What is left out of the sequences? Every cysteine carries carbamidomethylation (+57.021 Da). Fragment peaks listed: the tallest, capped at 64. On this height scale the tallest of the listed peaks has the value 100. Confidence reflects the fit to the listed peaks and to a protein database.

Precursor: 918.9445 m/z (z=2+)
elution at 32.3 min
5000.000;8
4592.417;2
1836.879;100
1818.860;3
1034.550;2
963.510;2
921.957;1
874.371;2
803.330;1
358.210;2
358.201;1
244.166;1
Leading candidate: GQMDENKAEYTVINPK
Estimated confidence: highly likely
PTMs: none
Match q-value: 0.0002
Observed mass: 1835.874 Da
Explained peaks:
- prec, 1836.879
- b8, 874.371
- y9, 1034.550
- y3, 358.210
- y8, 963.510
- y2, 244.166
- b7, 803.330

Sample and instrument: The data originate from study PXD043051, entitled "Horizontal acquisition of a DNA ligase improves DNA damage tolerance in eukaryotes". Derived from Adineta vaga. Sample details: material: whole animal soluble protein extract. The proteins had been digested by trypsin. Spectrometer: timsTOF Pro.